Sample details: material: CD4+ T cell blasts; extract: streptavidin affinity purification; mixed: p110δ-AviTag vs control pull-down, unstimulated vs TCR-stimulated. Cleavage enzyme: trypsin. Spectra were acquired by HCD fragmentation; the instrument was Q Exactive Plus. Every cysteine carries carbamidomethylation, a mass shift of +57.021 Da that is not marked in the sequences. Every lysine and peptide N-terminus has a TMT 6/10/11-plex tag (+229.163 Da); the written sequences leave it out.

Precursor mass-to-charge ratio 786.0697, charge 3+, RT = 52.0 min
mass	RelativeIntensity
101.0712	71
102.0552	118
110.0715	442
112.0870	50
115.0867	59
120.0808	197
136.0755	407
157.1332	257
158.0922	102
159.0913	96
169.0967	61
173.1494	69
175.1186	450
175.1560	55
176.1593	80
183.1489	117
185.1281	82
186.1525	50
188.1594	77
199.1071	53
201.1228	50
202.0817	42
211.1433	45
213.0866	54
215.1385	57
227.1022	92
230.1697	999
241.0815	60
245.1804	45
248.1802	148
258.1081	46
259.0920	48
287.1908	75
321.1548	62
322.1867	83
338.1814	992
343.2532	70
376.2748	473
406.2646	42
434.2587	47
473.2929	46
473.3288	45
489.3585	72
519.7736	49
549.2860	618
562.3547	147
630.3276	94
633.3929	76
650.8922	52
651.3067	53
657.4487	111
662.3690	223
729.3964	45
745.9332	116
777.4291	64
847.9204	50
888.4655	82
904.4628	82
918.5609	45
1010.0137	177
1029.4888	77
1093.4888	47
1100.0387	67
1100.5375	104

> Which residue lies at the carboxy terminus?
That is arginine (R).

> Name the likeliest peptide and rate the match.
GFDLPEQEQCLKDYR
Probability: 99%
Other candidates: nothing close

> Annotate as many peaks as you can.
101.0712: imm(Q); 102.0552: imm(E); 112.0870: imm(R-NH3); 120.0808: imm(F); 136.0755: imm(Y); 158.0922: y1-NH3; 175.1186: y1; 183.1489: int. LP-CO; 199.1071: int. PE-CO; 211.1433: int. LP; 227.1022: int. PE; 230.1697: intact tag; 258.1081: int. EQ; 287.1908: b1; 321.1548: y2-NH3; 338.1814: y2; 406.2646: a2; 434.2587: b2; 473.2929: int. KD; 549.2860: b3; 662.3690: b4; 847.9204: y11 2+; 888.4655: b6; 904.4628: y12 2+; 1010.0137: b13 2+

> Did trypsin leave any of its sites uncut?
The chain stayed uncut after K12, which makes 1.

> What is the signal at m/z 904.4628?
The peak at m/z 904.4628 comes from y12 2+, that is, the last 12 residues (LPEQEQCLKDYR), charge 2+.

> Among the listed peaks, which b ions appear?
b1, b2, b3, b4, b6 and b13.

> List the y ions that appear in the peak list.
y1, y2, y11 and y12.